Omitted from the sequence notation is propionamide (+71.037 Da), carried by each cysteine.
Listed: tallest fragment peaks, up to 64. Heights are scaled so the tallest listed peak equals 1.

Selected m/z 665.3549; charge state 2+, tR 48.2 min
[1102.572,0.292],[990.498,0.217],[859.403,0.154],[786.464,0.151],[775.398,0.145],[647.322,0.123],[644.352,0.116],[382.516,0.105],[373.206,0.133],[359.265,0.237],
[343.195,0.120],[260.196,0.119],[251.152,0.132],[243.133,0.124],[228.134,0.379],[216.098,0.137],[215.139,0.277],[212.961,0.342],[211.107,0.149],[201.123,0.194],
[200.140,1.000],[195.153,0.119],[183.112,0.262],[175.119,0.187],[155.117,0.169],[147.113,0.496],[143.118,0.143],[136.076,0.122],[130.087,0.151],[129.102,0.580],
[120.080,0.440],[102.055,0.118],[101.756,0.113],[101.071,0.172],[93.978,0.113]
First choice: NLNSDDQAIVLK (good, 90%)
Modifications: none
Chemical formula: C56H96N16O21
Error: +1.2 ppm
Cleavages seen: 5 of 11
Protein match: Rho family-interacting cell polarization regulator 1 (RIPOR1, A0AAA9TT35)
Neutral mass: 1328.695 Da
Fragment matches: {"Imm-Q": 101.071, "y1-H2O+": 129.102, "y1-NH3+": 130.087, "y1+": 147.113, "a2+": 200.140, "b2-NH3+": 211.107, "b2+": 228.134, "y2+": 260.196, "y3+": 359.265, "y7+": 786.464, "y10+": 1102.572}

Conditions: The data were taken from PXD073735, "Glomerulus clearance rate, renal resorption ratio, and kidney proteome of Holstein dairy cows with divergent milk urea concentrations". Sample origin: Bos taurus. Kidney cortex and medulla powder was lysed, separated by SDS-PAGE, and each lane cut into 10 slices for in-gel trypsin digestion. Peptides were run on EASY-nLC 1200 C18 nanoLC with a Q Exactive HF Orbitrap; slice data merged per animal. Recorded for this sample: strain: German Holstein; material: kidney cortex and medulla; medium: total mixed ration, 15% crude protein. For digestion, trypsin was used. The mass spectrometer was Q Exactive HF.